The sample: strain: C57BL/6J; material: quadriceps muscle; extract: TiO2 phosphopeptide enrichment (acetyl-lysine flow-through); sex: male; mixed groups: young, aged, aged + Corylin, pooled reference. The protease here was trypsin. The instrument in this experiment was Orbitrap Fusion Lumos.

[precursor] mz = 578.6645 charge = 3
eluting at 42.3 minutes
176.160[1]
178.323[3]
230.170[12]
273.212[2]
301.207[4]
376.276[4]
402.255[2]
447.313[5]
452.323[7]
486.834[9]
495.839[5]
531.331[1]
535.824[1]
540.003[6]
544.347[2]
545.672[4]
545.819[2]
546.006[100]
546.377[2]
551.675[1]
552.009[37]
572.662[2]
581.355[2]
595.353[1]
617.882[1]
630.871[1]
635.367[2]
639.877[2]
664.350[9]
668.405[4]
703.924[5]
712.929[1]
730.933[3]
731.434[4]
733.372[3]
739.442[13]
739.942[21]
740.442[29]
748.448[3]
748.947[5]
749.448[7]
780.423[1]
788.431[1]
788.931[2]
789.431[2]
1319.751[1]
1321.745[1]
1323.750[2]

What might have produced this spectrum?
{"(+229.16)-ATFDS(+79.97)K(+229.16)VAK(+229.16)": "firm"}

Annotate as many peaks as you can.
* 230.170 = tag ion
* 273.212 = a1
* 301.207 = b1
* 376.276 = y1
* 402.255 = b2
* 447.313 = y2
* 452.323 = y4++
* 486.834 = y5-H3PO4++
* 535.824 = y5++
* 544.347 = y6-H3PO4++
* 545.819 = b6-H3PO4++
* 546.006 = precursor-H3PO4+++
* 546.377 = y3
* 572.662 = precursor-H2O+++
* 595.353 = b7-H3PO4++
* 617.882 = y7-H3PO4++
* 630.871 = b8-H3PO4++
* 664.350 = b4
* 668.405 = y8-H3PO4++
* 733.372 = b5-H3PO4